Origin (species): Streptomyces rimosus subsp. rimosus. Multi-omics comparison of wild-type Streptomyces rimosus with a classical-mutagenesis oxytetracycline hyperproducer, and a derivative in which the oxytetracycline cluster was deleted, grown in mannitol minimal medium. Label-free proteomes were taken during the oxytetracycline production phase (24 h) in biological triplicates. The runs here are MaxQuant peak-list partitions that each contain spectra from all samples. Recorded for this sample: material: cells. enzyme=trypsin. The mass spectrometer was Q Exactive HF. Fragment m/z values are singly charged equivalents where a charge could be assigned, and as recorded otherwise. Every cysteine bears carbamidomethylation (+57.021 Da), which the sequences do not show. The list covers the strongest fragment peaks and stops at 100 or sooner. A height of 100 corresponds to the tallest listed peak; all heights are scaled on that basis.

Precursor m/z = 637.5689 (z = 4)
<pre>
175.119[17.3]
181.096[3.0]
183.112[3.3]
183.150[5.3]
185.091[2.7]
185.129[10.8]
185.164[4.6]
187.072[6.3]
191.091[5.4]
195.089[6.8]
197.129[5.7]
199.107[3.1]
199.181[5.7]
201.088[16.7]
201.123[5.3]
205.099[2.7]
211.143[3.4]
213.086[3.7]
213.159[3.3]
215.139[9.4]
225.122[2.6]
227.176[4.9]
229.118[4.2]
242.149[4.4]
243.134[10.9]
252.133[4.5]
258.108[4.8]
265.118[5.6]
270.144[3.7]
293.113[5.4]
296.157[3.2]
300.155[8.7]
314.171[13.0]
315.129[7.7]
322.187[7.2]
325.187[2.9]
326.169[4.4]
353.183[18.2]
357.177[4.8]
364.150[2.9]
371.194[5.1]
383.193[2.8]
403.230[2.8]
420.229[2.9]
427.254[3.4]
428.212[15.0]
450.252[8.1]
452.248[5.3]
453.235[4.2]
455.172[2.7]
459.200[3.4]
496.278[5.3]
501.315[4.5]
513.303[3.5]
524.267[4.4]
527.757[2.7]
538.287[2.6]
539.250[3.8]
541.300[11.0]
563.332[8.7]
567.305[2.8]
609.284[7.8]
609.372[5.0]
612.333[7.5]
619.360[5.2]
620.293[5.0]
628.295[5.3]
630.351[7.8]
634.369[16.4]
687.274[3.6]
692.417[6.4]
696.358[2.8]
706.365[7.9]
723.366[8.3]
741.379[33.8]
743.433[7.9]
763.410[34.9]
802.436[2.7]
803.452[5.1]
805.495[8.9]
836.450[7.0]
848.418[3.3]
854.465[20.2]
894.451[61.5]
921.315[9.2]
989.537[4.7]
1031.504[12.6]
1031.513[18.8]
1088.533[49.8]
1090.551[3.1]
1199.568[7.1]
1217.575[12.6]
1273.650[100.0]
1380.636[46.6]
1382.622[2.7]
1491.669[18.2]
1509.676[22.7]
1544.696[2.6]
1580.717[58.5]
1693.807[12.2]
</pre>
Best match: LGEQIAELLAEYEGHMEALQFR
Posterior probability: 99%
Runners-up: none in contention
Elemental formula: C113H175N29O36S | Monoisotopic mass: 2546.2475 Da | Mass error: -0.4 ppm | Intensity explained: 67% | Backbone bonds with an ion: 19 of 21 | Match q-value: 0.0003 | Taxon: Streptomyces rimosus
Fragment annotation:
175.12  y1
322.19  y2
450.25  y3
563.33  y4
634.37  y5
763.41  y6
894.45  y7
1031.51  y8
1088.53  y9
1217.58  y10
609.28  y10²⁺
1380.64  y11
1509.68  y12
1580.72  y13
1693.81  y14
300.16  b3
428.21  b4
541.30  b5
612.33  b6
741.38  b7
854.47  b8
1199.57  y10-H2O
1491.67  y12-H2O
524.27  b5-NH3
723.37  b7-H2O
836.45  b8-H2O
513.30  a5
185.13  internal IA
187.07  internal GE
195.09  internal GH
199.18  internal LL-CO
201.09  internal AE
215.14  internal EL-CO
225.12  internal EL-H2O
227.18  internal LL
242.15  internal QI
243.13  internal EL
258.11  internal EQ
265.12  internal EY-CO
293.11  internal EY
314.17  internal IAE
315.13  internal GEQ
353.18  internal EQI-H2O
364.15  internal AEY
371.19  internal EQI
427.25  internal IAEL
455.17  internal EGHM